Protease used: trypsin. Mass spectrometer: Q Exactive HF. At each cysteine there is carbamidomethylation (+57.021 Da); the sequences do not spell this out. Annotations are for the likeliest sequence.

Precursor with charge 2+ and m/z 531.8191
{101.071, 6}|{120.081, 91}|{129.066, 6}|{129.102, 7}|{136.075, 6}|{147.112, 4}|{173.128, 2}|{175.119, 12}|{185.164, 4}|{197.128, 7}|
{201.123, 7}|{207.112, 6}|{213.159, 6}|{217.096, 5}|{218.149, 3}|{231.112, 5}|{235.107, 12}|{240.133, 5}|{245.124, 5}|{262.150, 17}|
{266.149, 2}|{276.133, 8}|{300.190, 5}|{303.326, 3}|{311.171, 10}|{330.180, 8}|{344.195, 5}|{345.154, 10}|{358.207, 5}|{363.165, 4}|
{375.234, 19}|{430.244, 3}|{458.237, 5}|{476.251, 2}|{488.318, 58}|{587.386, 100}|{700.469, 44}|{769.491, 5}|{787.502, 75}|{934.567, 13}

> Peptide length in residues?
It contains 10 residues.

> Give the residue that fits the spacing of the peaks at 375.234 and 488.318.
The peaks are 113.084 apart, matching leucine or isoleucine (L/I) with residue mass 113.084.

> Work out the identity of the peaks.
175.119 y1 +R; 262.150 y2 +S; 375.234 y3 +L; 488.318 y4 +I; 587.386 y5 +V; 700.469 y6 +L; 787.502 y7 +S; 934.567 y8 +F; 129.066 b2 +GA; 276.133 b3 +F; 363.165 b4 +S; 476.251 b5 +L; 245.124 y2-NH3; 358.207 y3-NH3; 769.491 y7-H2O; 345.154 b4-H2O; 458.237 b5-H2O; 101.071 a2; 173.128 SL-CO internal; 185.164 LV-CO internal; 201.123 SL internal; 207.112 FS-CO internal; 213.159 LV internal; 217.096 FS-H2O internal; 235.107 FS internal; 300.190 SLV internal; 120.081 imm(F)

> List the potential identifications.
GAFSLVILSR (0.99)

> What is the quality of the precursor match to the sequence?
The expected m/z is 531.8189, making the error +0.3 ppm.

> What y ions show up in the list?
y1, y2, y3, y4, y5, y6, y7 and y8.

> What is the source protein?
Amidophosphoribosyltransferase (purF, B9L6C7, Nautilia profundicola), residues 157 to 166.

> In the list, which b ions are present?
b2, b3, b4 and b5.